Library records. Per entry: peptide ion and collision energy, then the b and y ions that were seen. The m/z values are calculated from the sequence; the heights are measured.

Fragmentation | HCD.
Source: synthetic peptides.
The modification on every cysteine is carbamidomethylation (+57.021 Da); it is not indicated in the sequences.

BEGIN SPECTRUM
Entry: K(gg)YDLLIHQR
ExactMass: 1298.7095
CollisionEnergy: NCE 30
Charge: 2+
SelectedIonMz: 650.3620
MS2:
175.119 260 y1; 303.178 280 y2; 406.208 160 b2; 440.236 660 y3; 521.235 140 b3; 553.320 500 y4;
634.320 190 b4; 666.405 500 y5; 747.404 220 b5; 779.489 550 y6; 860.488 190 b6; 894.516 1000 y7;
997.547 120 b7; 1057.579 450 y8
END SPECTRUM

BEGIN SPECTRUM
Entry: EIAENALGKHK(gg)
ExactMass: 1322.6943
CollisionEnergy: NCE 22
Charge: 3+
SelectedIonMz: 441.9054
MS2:
243.134 30 b2; 261.156 10 y1; 292.169 10 y4^2; 348.711 10 y5^2; 384.230 50 y6^2; 398.215 10 y2;
441.251 220 y7^2; 505.773 250 y8^2; 532.280 40 b10^2; 541.291 1000 y9^2; 583.331 70 y4; 597.833 20 y10^2;
696.415 40 y5; 767.452 10 y6
END SPECTRUM

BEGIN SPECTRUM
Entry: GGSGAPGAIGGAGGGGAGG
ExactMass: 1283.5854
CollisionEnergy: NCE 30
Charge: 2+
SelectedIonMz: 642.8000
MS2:
133.061 704 y2; 204.098 346 y3; 261.119 284 y4; 318.141 173 y5; 330.141 111 b5; 432.184 494 y7;
503.221 173 y8; 555.252 654 b8; 560.242 198 y9; 617.264 1000 y10; 668.336 642 b9; 725.358 161 b10;
730.348 593 y11; 782.379 136 b11; 853.416 259 b12; 910.438 161 b13; 955.459 173 y14; 1081.502 691 b16
END SPECTRUM

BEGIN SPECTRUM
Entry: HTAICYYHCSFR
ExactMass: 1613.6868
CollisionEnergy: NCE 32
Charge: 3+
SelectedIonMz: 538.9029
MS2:
175.119 140 y1; 239.114 330 b2; 292.136 120 b5^2; 310.151 50 b3; 322.187 40 y2; 353.658 450 y5^2;
409.219 190 y3; 423.235 150 b4; 435.190 120 y6^2; 516.721 40 y7^2; 569.250 930 y4; 583.266 170 b5;
596.737 430 y8^2; 653.279 200 y9^2; 688.797 230 y10^2; 706.309 1000 y5; 739.321 310 y11^2; 746.329 160 b6;
869.372 530 y6; 909.392 120 b7; 1032.436 420 y7; 1192.466 460 y8; 1305.550 40 y9
END SPECTRUM

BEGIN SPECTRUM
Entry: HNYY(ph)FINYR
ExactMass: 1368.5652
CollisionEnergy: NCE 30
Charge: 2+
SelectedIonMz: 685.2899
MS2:
175.119 300 y1; 252.109 780 b2; 338.182 160 y2; 415.172 90 b3; 452.225 210 y3; 559.739 60 y7^2;
565.309 70 y4; 712.378 220 y5; 805.271 50 b5; 955.407 380 y6; 1118.471 970 y7; 1232.514 1000 y8
END SPECTRUM

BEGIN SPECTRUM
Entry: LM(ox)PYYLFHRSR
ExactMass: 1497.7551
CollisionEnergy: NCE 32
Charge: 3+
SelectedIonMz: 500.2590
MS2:
175.119 40 y1; 261.127 120 b2; 408.235 20 y6^2; 489.767 80 y7^2; 555.311 10 y4; 571.299 90 y8^2;
619.825 1000 y9^2; 693.343 20 y10^2; 702.379 20 y5; 978.527 10 y7
END SPECTRUM

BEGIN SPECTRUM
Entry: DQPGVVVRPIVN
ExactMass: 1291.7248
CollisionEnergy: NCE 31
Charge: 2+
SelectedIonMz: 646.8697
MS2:
133.061 340 y1; 232.129 70 y2; 244.093 380 b2; 341.146 10 b3; 398.167 50 b4; 442.266 70 y4;
497.235 40 b5; 525.327 1000 y10^2; 596.304 20 b6; 598.367 130 y5; 697.436 300 y6; 796.504 510 y7;
851.473 30 b8; 895.572 110 y8; 952.594 220 y9; 1049.647 610 y10; 1061.610 20 b10; 1160.679 20 b11
END SPECTRUM

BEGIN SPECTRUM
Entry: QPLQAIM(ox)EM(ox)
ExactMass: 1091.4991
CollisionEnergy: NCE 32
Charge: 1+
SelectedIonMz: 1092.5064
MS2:
166.053 207 y1; 295.096 379 y2; 339.203 931 b3; 442.131 1000 y3; 467.261 345 b4; 538.298 414 b5;
555.215 241 y4; 626.252 172 y5; 651.382 310 b6; 798.418 103 b7
END SPECTRUM

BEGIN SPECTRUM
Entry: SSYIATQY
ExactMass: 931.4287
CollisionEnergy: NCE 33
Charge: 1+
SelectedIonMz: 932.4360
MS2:
182.081 79 y1; 310.140 381 y2; 338.135 1000 b3; 411.187 143 y3; 451.219 238 b4; 522.256 127 b5;
623.304 95 b6
END SPECTRUM

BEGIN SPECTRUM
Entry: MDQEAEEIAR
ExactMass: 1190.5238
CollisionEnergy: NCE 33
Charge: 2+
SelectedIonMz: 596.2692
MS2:
175.119 210 y1; 246.156 230 y2; 247.075 260 b2; 344.685 20 y6^2; 359.240 220 y3; 375.133 240 b3;
473.235 60 y8^2; 488.283 400 y4; 504.176 70 b4; 617.325 530 y5; 688.362 1000 y6; 817.405 830 y7;
945.464 320 y8; 1060.491 380 y9
END SPECTRUM

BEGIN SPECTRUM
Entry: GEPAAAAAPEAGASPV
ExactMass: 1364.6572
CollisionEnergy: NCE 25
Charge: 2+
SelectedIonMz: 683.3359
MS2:
118.086 20 y1; 187.071 30 b2; 215.139 1000 y2; 284.124 30 b3; 302.171 160 y3; 355.161 40 b4;
426.198 140 b5; 430.230 20 y5; 497.235 180 b6; 501.267 50 y6; 568.273 230 b7; 639.310 410 b8;
727.362 470 y8; 798.399 200 y9; 869.436 30 y10; 936.442 40 b11; 940.473 50 y11; 993.464 40 b12;
1011.511 30 y12; 1064.501 80 b13; 1151.533 200 b14
END SPECTRUM

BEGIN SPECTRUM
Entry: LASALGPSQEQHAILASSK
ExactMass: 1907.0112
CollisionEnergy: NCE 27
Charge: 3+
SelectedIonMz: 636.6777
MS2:
147.113 20 y1; 185.128 120 b2; 234.145 20 y2; 272.160 70 b3; 321.177 40 y3; 343.198 80 b4;
392.214 40 y4; 456.282 40 b5; 505.298 40 y5; 513.303 20 b6; 606.323 20 y11^2; 618.382 20 y6;
649.839 20 y12^2; 689.419 20 y7; 698.365 420 y13^2; 726.876 1000 y14^2; 783.418 360 y15^2; 818.936 100 y16^2;
826.478 20 y8; 862.452 410 y17^2; 897.971 100 y18^2; 954.537 10 y9; 1083.579 30 y10; 1219.607 10 b12;
1452.744 10 y14
END SPECTRUM

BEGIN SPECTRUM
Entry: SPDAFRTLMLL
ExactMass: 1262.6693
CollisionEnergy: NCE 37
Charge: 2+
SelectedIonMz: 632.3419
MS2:
132.102 250 y1; 185.092 220 b2; 245.186 350 y2; 300.119 200 b3; 337.666 30 b6^2; 371.156 110 b4;
388.190 150 b7^2; 444.732 100 b8^2; 510.253 40 b9^2; 674.326 90 b6; 746.459 100 y6; 775.373 260 b7;
888.457 620 b8; 893.528 250 y7; 964.565 370 y8; 1019.498 1000 b9; 1079.592 510 y9; 1132.582 110 b10;
1176.645 30 y10
END SPECTRUM